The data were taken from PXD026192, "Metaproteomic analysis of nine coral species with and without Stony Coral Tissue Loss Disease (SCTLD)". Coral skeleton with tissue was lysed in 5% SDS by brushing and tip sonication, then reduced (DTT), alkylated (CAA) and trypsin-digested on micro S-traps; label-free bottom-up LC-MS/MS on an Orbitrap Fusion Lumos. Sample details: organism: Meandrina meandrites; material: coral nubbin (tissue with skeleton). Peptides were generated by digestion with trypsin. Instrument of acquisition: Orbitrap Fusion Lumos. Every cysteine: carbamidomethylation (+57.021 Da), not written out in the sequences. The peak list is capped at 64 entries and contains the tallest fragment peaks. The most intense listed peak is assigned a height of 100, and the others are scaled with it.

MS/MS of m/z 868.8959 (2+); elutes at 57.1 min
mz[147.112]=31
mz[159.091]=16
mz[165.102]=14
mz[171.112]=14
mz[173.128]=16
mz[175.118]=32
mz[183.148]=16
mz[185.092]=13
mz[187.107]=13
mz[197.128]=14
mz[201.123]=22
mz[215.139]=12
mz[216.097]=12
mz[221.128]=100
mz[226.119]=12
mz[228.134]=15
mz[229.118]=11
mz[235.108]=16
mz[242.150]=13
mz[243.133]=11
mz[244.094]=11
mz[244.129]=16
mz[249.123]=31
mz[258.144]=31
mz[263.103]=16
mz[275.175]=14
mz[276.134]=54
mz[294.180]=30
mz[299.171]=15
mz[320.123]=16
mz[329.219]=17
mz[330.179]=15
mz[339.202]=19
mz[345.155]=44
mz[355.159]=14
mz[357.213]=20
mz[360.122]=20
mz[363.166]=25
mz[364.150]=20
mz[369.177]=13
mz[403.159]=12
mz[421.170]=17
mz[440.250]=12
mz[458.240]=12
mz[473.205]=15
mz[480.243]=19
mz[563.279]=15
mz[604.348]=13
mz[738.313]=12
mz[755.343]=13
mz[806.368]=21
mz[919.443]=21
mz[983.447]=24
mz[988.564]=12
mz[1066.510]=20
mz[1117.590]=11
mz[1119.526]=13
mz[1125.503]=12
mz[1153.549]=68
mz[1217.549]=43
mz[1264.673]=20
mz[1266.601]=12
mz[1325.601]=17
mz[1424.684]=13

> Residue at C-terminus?
Lysine (K).

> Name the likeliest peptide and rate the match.
TFDGVSFLDQM(+15.99)ADFK
Confidence: confident

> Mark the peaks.
147.112 (y1), 294.180 (y2), 480.243 (y4), 755.343 (y6), 983.447 (y8), 1217.549 (y10), 249.123 (b2), 364.150 (b3), 421.170 (b4), 563.279 (y5-64), 738.313 (y6-17), 806.368 (y7-64), 919.443 (y8-64), 1066.510 (y9-64), 1153.549 (y10-64), 403.159 (b4-18), 221.128 (a2), 226.119 (internal-GVS-18), 244.129 (internal-GVS), 320.123 (internal-FDG)

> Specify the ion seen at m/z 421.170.
m/z 421.170 is due to b4, that is, the first 4 residues (TFDG), charge 1+.

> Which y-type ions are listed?
y1, y2, y4, y6, y8 and y10.

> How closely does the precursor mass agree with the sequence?
The computed m/z is 868.8954; the error is therefore +0.5 ppm.

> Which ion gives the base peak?
The identity of the m/z 221.128 peak is a2: the first 2 residues (TF), charge 1+, minus CO.